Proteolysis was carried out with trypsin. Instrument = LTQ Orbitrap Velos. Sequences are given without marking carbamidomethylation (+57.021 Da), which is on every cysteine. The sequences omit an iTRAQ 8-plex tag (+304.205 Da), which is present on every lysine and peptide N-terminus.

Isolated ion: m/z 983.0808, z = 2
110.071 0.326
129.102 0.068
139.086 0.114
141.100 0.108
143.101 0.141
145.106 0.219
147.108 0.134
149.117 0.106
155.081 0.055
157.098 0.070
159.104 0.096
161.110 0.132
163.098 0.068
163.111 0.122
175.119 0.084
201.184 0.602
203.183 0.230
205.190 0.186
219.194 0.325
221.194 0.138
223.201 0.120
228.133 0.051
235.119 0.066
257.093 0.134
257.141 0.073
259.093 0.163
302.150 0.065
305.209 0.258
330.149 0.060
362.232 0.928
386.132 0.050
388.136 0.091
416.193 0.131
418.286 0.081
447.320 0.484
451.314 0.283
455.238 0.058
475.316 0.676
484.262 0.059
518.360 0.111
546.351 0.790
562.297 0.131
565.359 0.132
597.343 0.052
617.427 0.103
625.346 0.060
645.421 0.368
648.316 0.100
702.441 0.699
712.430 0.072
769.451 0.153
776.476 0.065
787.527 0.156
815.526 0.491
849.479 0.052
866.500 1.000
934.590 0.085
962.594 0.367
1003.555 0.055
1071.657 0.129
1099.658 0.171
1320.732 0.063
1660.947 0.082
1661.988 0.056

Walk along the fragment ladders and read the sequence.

The 2+ precursor ion, m/z 983.0808, has neutral mass 1964.147 Da.

Take water plus a proton (19.018) as the start and read the y series from the C-terminus:
y1 451.314: +432.296 = K(+304.21)
y2 565.359: +114.045 = N
y3 712.430: +147.071 = F
y4 769.451: +57.021 = G
y5 866.500: +97.049 = P
y6 1003.555: +137.055 = H
y ion 1320.732: +317.177 = an open gap
Step from the final y ion to the whole peptide (MH+): 644.42 = an open gap

For the b series, read from the N-terminus and start from a proton (1.007):
b1 362.232: +361.225 = G with the terminal +304.21
b2 475.316: +113.084 = L/I
b3 546.351: +71.035 = A
b4 645.421: +99.070 = V
b5 702.441: +57.020 = G
b6 815.526: +113.085 = L/I
b7 962.594: +147.068 = F
b8 1099.658: +137.064 = H

The matched peptide is GIAVGIFHPGFNK, calculated mass 1964.146 Da. Note that the steps do not separate L from I.

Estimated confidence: 99%
Marked peaks: y5 at 866.500, b1 at 362.232, b3 at 546.351, b5 at 702.441, b2 at 475.316, b6 at 815.526, a2 at 447.320, b4 at 645.421, b7 at 962.594, H immonium at 110.071, y1 at 451.314, intact tag at 305.209, b8 at 1099.658, a6 at 787.527, y4 at 769.451, y2 at 565.359, PGFN internal at 416.193, a8 at 1071.657, a3 at 518.360, a4 at 617.427, y3 at 712.430, VG internal at 157.098, VG-CO internal at 129.102, HP internal at 235.119, PGF internal at 302.150, y9 at 1320.732, GIFH internal at 455.238, y6 at 1003.555, PG internal at 155.081, y5-NH3 at 849.479, AVG internal at 228.133